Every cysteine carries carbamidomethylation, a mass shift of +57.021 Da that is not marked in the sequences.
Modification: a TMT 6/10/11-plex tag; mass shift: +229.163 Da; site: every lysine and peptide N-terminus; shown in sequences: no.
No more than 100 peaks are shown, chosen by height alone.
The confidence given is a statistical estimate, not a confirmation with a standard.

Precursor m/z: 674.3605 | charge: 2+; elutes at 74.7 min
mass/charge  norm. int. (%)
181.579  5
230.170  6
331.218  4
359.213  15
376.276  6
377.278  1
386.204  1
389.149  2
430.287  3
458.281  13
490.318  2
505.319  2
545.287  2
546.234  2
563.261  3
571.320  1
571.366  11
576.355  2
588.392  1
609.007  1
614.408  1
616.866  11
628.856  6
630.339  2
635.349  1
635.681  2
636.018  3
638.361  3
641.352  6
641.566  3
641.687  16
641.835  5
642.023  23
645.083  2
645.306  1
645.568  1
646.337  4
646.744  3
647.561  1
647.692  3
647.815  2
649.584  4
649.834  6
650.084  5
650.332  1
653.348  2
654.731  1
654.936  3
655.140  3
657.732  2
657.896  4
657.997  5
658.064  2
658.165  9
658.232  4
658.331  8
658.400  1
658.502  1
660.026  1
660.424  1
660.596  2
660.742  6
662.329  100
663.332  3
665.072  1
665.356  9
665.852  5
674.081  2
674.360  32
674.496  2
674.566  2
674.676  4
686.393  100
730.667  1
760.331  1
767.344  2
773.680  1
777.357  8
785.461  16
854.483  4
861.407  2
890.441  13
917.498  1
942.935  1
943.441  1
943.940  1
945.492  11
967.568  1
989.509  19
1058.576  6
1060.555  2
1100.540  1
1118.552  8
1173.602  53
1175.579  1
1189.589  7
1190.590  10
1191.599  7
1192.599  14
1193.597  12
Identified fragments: 563.261 (y4), 662.329 (y5), 777.357 (y6), 890.441 (y7), 989.509 (y8), 359.213 (b1), 458.281 (b2), 571.366 (b3), 686.393 (b4), 785.461 (b5), 945.492 (b6), 1058.576 (b7), 1173.602 (b8), 386.204 (y3-NH3), 546.234 (y4-NH3), 645.306 (y5-NH3), 760.331 (y6-NH3), 331.218 (a1), 430.287 (a2), 658.400 (a4), 917.498 (a6), 665.356 (precursor-H2O++), 674.360 (precursor++), 389.149 (CLD internal), 230.170 (intact tag), 663.332 (y5 isotope), 665.852 (precursor-H2O++ isotope)
Candidate: EVIDVCLDR - 99%
Modifications: only the fixed ones
Chemical formula: C54[13C]4H99N14[15N]O19S
Monoisotopic mass: 1346.7067 Da
Precursor mass error: -0.2 ppm
Explained intensity: 61%
Cleavages seen: 8 of 8
Protein: Tubulin alpha chain (PF3D7_0903700, Q6ZLZ9)
Position in protein: 113-121
Protein's organism: Plasmodium falciparum
Stretches of unproven order: none

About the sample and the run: The sample was obtained from Plasmodium falciparum 3D7. Conditions of this sample: strain: 3D7 DiCre PP7-HA:loxP; material: schizonts (saponin-lysed parasite pellet); medium: RPMI 1640 with Albumax II in human erythrocytes; extract: SMOAC phosphopeptide enrichment, basic reversed-phase fractionation; tmt channels: vehicle (DMSO) vs rapamycin-induced PP7 disruption, 5 each; fraction: fraction 4. The proteins were cleaved with trypsin. MS/MS on Orbitrap Eclipse, fragmentation by CID.